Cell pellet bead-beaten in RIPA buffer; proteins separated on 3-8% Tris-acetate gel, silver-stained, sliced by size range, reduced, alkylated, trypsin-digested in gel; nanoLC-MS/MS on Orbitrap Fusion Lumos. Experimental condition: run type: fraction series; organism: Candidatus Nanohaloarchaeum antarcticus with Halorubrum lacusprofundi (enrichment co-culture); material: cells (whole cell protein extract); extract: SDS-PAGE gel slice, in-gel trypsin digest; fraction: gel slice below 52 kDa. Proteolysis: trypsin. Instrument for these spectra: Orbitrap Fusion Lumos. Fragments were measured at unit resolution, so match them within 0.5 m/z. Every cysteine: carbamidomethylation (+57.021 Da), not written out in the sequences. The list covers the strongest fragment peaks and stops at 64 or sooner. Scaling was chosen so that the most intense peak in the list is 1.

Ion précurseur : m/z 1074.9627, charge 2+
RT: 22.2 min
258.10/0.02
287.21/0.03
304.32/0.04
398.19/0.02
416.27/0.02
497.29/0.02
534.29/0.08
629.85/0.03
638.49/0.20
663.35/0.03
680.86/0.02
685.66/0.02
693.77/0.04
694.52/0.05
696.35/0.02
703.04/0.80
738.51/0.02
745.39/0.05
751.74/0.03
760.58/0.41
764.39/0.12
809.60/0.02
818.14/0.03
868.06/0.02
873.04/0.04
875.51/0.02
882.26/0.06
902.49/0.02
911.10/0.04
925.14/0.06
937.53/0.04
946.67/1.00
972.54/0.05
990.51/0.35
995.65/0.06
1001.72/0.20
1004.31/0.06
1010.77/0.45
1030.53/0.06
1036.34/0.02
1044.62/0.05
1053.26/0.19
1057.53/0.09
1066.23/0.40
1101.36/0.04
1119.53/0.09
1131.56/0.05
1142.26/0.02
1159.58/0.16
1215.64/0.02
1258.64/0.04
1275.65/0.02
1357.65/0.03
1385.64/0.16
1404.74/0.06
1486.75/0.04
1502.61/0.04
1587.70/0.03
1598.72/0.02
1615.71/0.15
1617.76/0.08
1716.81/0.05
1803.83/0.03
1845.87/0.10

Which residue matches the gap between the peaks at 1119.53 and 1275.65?
It works out to 156.12, which fits arginine (R) (residue mass 156.10).

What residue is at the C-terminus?
E = glutamate.

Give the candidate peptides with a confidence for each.
AADASVDDEREPETETERE
Confidence in the match: confident, 99%

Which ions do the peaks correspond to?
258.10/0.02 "b3"
287.21/0.03 "y2-NH3"
304.32/0.04 "y2"
398.19/0.02 "b5-H2O"
416.27/0.02 "unassigned"
497.29/0.02 "b6-H2O"
534.29/0.08 "y4"
629.85/0.03 "unassigned"
638.49/0.20 "y10++"
663.35/0.03 "y5"
680.86/0.02 "unassigned"
685.66/0.02 "unassigned"
693.77/0.04 "unassigned"
694.52/0.05 "unassigned"
696.35/0.02 "unassigned"
703.04/0.80 "y11++"
738.51/0.02 "unassigned"
745.39/0.05 "b8"
751.74/0.03 "unassigned"
760.58/0.41 "y12++"
764.39/0.12 "y6"
809.60/0.02 "unassigned"
818.14/0.03 "y13++"
868.06/0.02 "unassigned"
873.04/0.04 "unassigned"
875.51/0.02 "y7-H2O"
882.26/0.06 "unassigned"
902.49/0.02 "unassigned"
911.10/0.04 "y15++"
925.14/0.06 "unassigned"
937.53/0.04 "y16-H2O++"
946.67/1.00 "y16++"
972.54/0.05 "y8-H2O"
990.51/0.35 "y8"
995.65/0.06 "unassigned"
1001.72/0.20 "b18++"
1004.31/0.06 "unassigned"
1010.77/0.45 "unassigned"
1030.53/0.06 "b10"
1036.34/0.02 "unassigned"
1044.62/0.05 "unassigned"
1053.26/0.19 "unassigned"
1057.53/0.09 "unassigned"
1066.23/0.40 "parent-H2O++"
1101.36/0.04 "unassigned"
1119.53/0.09 "y9"
1131.56/0.05 "a11"
1142.26/0.02 "unassigned"
1159.58/0.16 "b11"
1215.64/0.02 "unassigned"
1258.64/0.04 "y10-NH3"
1275.65/0.02 "y10"
1357.65/0.03 "a13"
1385.64/0.16 "b13"
1404.74/0.06 "y11"
1486.75/0.04 "b14"
1502.61/0.04 "y12-NH3"
1587.70/0.03 "a15"
1598.72/0.02 "b15-NH3"
1615.71/0.15 "b15"
1617.76/0.08 "y13-NH3"
1716.81/0.05 "unassigned"
1803.83/0.03 "y15-NH3"
1845.87/0.10 "b17"